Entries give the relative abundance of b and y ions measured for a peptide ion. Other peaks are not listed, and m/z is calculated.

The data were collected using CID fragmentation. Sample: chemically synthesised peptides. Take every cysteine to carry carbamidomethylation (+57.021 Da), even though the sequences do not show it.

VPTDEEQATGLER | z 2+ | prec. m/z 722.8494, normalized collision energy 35
298.176 2 b3
304.162 4 y2
413.203 4 b4
417.246 2 y3
474.267 15 y4
542.246 13 b5
575.315 19 y5
624.789 2 y11++
646.352 23 y6
671.288 5 b6
673.315 100 y12++
774.410 18 y7
799.347 4 b7
870.384 3 b8
903.453 21 y8
971.432 1 b9
1032.496 12 y9
1141.537 1 b11
1147.523 15 y10
1248.570 18 y11
1270.580 1 b12
1345.623 2 y12

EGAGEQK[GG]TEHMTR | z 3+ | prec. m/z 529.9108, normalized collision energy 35
175.119 2 y1
187.071 19 b2
258.108 13 b3
272.637 26 y4++
276.167 6 y2
315.130 4 b4
337.158 8 y5++
387.682 53 y6++
407.207 18 y3
444.173 100 b5
508.751 93 y7++
544.266 19 y4
572.231 3 b6
572.780 73 y8++
591.263 3 b10++
637.301 39 y9++
656.783 6 b11++
665.812 55 y10++
673.309 11 y5
701.331 20 y11++
707.307 2 b12++
729.841 7 y12++
774.356 5 y6

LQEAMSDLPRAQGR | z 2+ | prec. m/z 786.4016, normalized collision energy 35
242.150 6 b2
360.199 3 y3
371.193 8 b3
399.241 100 y7++
431.236 18 y4
442.230 9 b4
456.754 3 y8++
500.270 4 y9++
565.790 5 y10++
571.287 2 b10++
573.270 10 b5
587.337 2 y5
601.309 59 y11++
660.302 4 b6
665.830 17 y12++
670.835 1 b12++
684.390 21 y6
699.346 3 b13++
729.860 5 y13++
775.329 28 b7
797.474 98 y7
888.413 5 b8
912.501 3 y8
999.533 4 y9
1130.573 2 y10
1141.567 9 b10
1201.611 2 y11
1212.604 3 b11
1330.653 2 y12
1340.663 3 b12
1397.684 7 b13

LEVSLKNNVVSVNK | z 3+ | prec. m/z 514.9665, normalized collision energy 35
243.134 21 b2
261.156 1 y2
273.666 3 y5++
342.202 5 b3
360.224 2 y3
380.222 1 y7++
429.234 3 b4
437.243 2 y8++
447.256 17 y4
449.753 11 b8++
499.287 26 b9++
501.291 8 y9++
542.318 5 b5
546.325 70 y5
548.822 6 b10++
557.833 7 y10++
592.338 3 b11++
601.349 22 y11++
641.872 3 b12++
645.393 23 y6
650.883 100 y12++
670.413 2 b6
698.893 4 b13++
715.404 20 y13++
759.436 1 y7
784.456 1 b7
898.499 6 b8
997.568 3 b9

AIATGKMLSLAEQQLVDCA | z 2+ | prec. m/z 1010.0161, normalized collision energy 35
357.213 4 b4
365.113 15 y3
414.235 3 b5
464.181 10 y4
529.307 3 b11++
542.330 5 b6
577.265 17 y5
593.829 1 b12++
657.858 4 b13++
673.370 9 b7
705.324 26 y6
721.887 10 b14++
778.429 21 b15++
786.454 73 b8
803.402 8 y14++
827.963 32 b16++
831.913 4 y15++
833.382 33 y7
873.486 47 b9
882.437 36 y16++
885.477 13 b17++
917.956 32 y17++
962.425 54 y8
965.492 69 b18++
974.498 19 y18++
986.570 100 b10
1033.462 54 y9
1057.607 65 b11
1146.546 36 y10
1186.650 38 b12
1233.578 61 y11
1314.709 30 b13
1346.662 8 y12
1442.767 24 b14
1477.703 6 y13
1555.851 25 b15
1605.797 2 y14
1654.920 46 b16
1662.819 5 y15
1769.947 8 b17

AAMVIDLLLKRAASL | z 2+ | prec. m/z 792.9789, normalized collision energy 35
274.122 19 b3
361.208 1 y4
373.190 27 b4
379.748 1 y7++
436.290 3 y8++
486.274 15 b5
492.832 9 y9++
517.309 73 y5
534.828 3 b10++
550.345 9 y10++
601.301 32 b6
606.887 28 y11++
612.878 32 b11++
645.404 85 y6
648.397 16 b12++
656.422 34 y12++
683.916 15 b13++
714.385 37 b7
721.942 54 y13++
727.432 39 b14++
757.460 17 y14++
758.488 85 y7
827.470 41 b8
871.572 66 y8
940.554 23 b9
984.656 100 y9
1068.649 7 b10
1099.683 91 y10
1212.767 64 y11
1224.750 11 b11
1295.787 1 b12
1311.836 12 y12
1366.824 2 b13
1442.876 2 y13